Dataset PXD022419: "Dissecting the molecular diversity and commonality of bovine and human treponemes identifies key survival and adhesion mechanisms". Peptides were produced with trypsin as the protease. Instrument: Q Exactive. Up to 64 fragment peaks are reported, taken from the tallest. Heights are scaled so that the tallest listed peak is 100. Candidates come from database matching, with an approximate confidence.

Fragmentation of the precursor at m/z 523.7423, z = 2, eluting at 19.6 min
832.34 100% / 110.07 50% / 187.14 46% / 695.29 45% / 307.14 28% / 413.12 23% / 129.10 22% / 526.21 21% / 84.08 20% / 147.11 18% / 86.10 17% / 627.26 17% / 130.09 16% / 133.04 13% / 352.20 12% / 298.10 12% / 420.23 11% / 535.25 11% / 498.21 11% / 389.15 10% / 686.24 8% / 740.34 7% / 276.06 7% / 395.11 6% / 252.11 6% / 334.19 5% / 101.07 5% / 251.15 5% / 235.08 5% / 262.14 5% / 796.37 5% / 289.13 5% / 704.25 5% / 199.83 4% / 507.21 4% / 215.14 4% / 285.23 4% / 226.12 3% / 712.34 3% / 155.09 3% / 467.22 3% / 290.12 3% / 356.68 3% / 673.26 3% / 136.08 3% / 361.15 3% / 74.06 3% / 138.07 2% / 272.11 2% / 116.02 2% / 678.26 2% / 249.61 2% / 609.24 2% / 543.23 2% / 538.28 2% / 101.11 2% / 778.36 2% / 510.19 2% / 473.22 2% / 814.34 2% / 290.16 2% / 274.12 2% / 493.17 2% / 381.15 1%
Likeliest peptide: TLHC(+57.02)DIC(+57.02)K (confidence 0.99)
Molecular formula: C42H71N13O14S2
Monoisotopic mass: 1045.4685 Da
Precursor mass error: +1.5 ppm
Explained intensity: 83%
Bond coverage: 7 of 7
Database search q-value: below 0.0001
Observed mass: 1045.470 Da
Stretches of unproven order: none
Matched peaks:
74.06	a1
84.08	immonium K-17
86.10	immonium L/I
101.11	immonium K
110.07	immonium H
129.10	y1-18
130.09	y1-17
133.04	immonium C(cam)
147.11	y1
187.14	a2
215.14	b2
251.15	internal-LH
274.12	internal-IC(+57.02)
276.06	internal-C(+57.02)D
289.13	y2-18
290.12	y2-17
298.10	internal-HC(+57.02)
307.14	y2
334.19	b3-18
352.20	b3
389.15	internal-C(+57.02)DI
413.12	internal-HC(+57.02)D
420.23	y3
473.22	y7^2+
526.21	internal-LHC(+57.02)D
535.25	y4
609.24	b5-18
627.26	b5
678.26	y5-17
695.29	y5
712.34	a6
740.34	b6
814.34	y6-18
832.34	y6
Further peaks fit a co-eluting peptide: NHEEYLDK/2 at m/z 524.24, with b2 252.11, y2 262.14, b3 381.15, b4 510.19, y4 538.28, b5 673.26, y6 796.37